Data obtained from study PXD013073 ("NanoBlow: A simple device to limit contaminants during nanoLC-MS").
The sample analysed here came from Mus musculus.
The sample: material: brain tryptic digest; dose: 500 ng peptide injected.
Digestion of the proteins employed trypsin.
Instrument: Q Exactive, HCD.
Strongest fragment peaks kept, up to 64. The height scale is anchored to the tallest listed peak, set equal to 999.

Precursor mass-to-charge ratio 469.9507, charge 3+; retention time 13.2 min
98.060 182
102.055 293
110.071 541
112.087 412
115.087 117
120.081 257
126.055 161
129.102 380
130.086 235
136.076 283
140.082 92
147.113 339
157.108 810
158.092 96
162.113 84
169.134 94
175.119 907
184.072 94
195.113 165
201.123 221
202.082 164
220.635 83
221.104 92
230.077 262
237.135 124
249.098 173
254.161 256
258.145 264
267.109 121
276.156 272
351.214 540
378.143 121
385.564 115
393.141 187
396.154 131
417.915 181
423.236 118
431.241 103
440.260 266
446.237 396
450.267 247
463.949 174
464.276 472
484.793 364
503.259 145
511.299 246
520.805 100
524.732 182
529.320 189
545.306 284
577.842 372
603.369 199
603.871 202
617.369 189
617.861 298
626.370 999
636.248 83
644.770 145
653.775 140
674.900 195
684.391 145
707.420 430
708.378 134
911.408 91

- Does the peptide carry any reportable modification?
  No, none to report.

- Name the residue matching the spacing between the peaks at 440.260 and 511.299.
  The interval measures 71.039 and matches alanine (A), residue mass 71.037.

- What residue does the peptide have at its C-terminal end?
  Arginine, written R.

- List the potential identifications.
  RPPPPRPVAPPAR (high)

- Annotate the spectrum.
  {"imm(R-NH3)": 112.087, "y1-H2O": 157.108, "y1-NH3": 158.092, "y1": 175.119, "PP internal": 195.113, "y4++": 220.635, "b2-NH3": 237.135, "b2": 254.161, "b3": 351.214, "y11+++": 385.564, "y12+++": 417.915, "y4-NH3": 423.236, "b4-NH3": 431.241, "y4": 440.260, "prec-H2O+++": 463.949, "prec-NH3+++": 464.276, "b9++": 484.793, "y5": 511.299, "y10-NH3++": 520.805, "y10++": 529.320, "y11++": 577.842, "b12++": 617.369, "y12-NH3++": 617.861, "y12++": 626.370, "b6-NH3": 684.391, "y7": 707.420}